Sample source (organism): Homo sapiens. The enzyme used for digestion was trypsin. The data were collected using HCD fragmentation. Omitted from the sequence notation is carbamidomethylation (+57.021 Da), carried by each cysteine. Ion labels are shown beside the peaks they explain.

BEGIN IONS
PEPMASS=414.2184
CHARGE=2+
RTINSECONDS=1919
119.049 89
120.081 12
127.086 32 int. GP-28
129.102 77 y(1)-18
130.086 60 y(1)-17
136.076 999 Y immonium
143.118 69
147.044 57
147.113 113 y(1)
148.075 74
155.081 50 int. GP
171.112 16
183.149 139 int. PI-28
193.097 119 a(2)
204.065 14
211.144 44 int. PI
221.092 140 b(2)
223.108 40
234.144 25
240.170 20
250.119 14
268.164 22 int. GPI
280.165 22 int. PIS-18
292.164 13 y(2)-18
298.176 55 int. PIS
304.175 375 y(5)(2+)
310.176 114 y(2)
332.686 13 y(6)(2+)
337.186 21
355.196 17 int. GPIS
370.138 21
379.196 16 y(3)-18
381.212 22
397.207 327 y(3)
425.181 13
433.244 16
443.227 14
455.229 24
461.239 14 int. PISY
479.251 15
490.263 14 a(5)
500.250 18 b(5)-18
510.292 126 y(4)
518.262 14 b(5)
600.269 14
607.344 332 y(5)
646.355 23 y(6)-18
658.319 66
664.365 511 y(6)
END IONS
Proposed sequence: YGPISYK
Assignment confidence: almost certain
Also possible: n/a
Modifications: none
Chemical formula: C40H58N8O11
Precursor mass error: -0.3 ppm
Cleavages seen: 6 of 6
Organism: Homo sapiens